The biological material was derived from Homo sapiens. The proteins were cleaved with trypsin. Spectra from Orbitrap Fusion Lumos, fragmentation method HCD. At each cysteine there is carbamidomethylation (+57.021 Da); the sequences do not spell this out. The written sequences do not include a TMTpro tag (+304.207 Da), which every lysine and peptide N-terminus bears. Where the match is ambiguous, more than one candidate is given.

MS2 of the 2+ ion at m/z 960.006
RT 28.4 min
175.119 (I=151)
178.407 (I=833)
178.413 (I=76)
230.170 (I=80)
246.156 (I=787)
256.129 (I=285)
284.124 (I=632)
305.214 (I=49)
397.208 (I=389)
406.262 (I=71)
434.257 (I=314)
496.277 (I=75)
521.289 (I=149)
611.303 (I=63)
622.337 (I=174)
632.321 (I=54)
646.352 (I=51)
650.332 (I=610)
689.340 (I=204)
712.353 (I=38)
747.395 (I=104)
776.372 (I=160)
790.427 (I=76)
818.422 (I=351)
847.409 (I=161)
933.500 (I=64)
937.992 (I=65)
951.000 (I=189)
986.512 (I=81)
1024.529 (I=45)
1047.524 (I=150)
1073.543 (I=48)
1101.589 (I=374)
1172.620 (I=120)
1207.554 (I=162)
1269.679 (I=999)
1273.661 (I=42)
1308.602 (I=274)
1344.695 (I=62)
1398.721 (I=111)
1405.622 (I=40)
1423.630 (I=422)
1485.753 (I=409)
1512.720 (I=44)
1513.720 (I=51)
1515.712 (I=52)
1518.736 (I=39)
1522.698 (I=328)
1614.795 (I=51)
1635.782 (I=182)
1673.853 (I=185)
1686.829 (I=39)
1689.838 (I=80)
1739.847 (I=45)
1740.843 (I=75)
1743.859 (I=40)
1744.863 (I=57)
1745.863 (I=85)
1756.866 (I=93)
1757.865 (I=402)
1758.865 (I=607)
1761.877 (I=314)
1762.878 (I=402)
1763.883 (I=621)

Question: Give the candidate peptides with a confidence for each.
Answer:
#1 ESEPAPASVTALTDAR - 99%

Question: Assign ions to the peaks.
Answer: 175.119 [y1], 246.156 [y2], 256.129 [internal-PAS], 305.214 [tag ion], 406.262 [a1], 434.257 [b1], 521.289 [b2], 622.337 [a3], 632.321 [b3-18], 646.352 [y6], 650.332 [b3], 790.427 [a5], 818.422 [b5], 933.500 [y9], 951.000 [precursor-18^2], 986.512 [b7], 1073.543 [b8], 1101.589 [y11], 1172.620 [b9], 1269.679 [y13], 1273.661 [b10], 1344.695 [b11], 1398.721 [y14], 1485.753 [y15], 1673.853 [b14]

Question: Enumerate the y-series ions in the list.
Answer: y1, y2, y6, y9, y11, y13, y14 and y15.